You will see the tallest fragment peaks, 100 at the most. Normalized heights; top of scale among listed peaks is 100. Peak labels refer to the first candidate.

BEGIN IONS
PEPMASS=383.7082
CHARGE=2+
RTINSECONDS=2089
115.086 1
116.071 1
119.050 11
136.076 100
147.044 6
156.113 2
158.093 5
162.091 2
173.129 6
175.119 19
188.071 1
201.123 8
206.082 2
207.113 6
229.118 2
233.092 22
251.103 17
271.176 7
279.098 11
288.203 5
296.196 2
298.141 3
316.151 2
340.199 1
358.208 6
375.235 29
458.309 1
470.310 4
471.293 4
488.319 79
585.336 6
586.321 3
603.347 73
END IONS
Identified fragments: 175.119 -> y1, 288.203 -> y2, 375.235 -> y3, 488.319 -> y4, 603.347 -> y5, 279.098 -> b2, 158.093 -> y1-NH3, 271.176 -> y2-NH3, 358.208 -> y3-NH3, 470.310 -> y4-H2O, 471.293 -> y4-NH3, 585.336 -> y5-H2O, 586.321 -> y5-NH3, 251.103 -> a2, 173.129 -> int LS-CO, 201.123 -> int LS, 229.118 -> int DL, 298.141 -> int DLS-H2O, 316.151 -> int DLS, 136.076 -> immonium Y
ID: YDLSLR
ID confidence: 50%
Also possible: YDLSIR (prob. 50%)
Precursor neutral mass: 765.402 Da

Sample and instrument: This one is from Homo sapiens. Fragmented by HCD.